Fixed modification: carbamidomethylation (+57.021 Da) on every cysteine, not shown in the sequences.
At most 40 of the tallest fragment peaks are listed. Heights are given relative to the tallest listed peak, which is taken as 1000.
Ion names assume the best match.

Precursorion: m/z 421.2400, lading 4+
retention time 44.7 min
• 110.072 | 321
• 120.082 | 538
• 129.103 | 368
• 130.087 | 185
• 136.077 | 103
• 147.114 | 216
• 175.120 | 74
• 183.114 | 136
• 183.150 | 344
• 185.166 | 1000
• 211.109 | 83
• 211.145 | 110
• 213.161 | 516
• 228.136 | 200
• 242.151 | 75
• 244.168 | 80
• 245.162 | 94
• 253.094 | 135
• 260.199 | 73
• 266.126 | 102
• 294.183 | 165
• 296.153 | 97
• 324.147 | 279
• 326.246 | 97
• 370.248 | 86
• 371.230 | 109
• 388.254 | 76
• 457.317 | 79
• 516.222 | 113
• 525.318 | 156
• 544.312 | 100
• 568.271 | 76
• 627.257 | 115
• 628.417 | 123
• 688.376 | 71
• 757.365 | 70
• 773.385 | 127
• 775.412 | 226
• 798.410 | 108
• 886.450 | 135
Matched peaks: 147.114 -> y1, 260.199 -> y2, 388.254 -> y3, 525.318 -> y4, 688.376 -> y5, 775.412 -> y6, 213.161 -> b2, 326.246 -> b3, 129.103 -> y1-H2O, 130.087 -> y1-NH3, 370.248 -> y3-H2O, 371.230 -> y3-NH3, 886.450 -> y7-NH3, 185.166 -> a2, 183.150 -> internal-PL-CO, 211.145 -> internal-PL, 242.151 -> internal-LQ, 266.126 -> internal-HQ, 516.222 -> internal-QSYH, 110.072 -> immonium H, 136.077 -> immonium Y
Ranking:
1) LVLN[Deamidated]QPLQSYHQLK: 40%
2) LVLNQ[Deamidated]PLQSYHQLK: 35%
3) LVLNQPLQ[Deamidated]SYHQLK: 20%
The site of the modification is ambiguous.
Protein: Protein-glutamine gamma-glutamyltransferase 4 (TGM4, P49221)
Location: 46-59
Organism: Homo sapiens

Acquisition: The material is from Homo sapiens. Digest: trypsin. Fragmentation by HCD.